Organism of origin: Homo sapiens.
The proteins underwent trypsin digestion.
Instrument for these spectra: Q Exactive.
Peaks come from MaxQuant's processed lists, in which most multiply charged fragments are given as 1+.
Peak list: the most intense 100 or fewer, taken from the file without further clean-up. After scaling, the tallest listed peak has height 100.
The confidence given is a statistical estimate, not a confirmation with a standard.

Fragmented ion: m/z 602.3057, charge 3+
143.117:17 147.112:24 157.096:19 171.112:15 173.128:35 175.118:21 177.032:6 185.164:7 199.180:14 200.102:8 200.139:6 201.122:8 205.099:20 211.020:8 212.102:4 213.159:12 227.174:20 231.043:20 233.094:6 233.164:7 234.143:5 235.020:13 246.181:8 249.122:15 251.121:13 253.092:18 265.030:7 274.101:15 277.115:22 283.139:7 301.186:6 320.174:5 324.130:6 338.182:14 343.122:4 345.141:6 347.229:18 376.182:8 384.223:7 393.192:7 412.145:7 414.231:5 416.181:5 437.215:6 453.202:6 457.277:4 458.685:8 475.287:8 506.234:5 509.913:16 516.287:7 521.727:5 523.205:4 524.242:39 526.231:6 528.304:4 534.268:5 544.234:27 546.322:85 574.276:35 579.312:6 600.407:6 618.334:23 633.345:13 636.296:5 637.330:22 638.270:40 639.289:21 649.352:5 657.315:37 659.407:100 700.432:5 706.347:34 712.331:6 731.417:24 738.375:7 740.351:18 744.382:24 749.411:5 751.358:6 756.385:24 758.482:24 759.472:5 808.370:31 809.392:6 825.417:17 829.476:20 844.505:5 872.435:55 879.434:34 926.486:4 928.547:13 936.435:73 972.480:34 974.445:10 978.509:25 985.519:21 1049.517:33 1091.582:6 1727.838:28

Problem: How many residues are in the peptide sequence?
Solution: 18 residues.

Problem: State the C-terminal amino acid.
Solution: Arginine (R)

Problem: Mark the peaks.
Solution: y9 (936.44) | y9-CH4SO (872.44) | y5 (638.27) | y4 (524.24) | b7 (657.32) | y5-CH4SO (574.28) | y8 (879.43) | y10 (1049.52) | y7 (808.37) | b6 (544.23) | b8 (756.39) | y7-CH4SO (744.38) | y1 (175.12) | y10-CH4SO (985.52) | b3 (274.10) | y6++ (376.18) | b8-H2O (738.38) | int. AAQI (384.22) | y3 (393.19) | y6 (751.36) | b6-H2O (526.23) | b4 (345.14) | b5 (416.18) | b10 (926.49)

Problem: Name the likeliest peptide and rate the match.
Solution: {"TGDAAQIVIGAGINMAM(ox)R": "good, 90%", "TGDAAQIVIGAGINM(ox)AMR": "speculative, 10%"}

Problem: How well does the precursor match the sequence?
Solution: The m/z should be 602.3063 in theory, so the error is -1.0 ppm.

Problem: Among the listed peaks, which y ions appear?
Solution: y1, y3, y4, y5, y6, y7, y8, y9 and y10.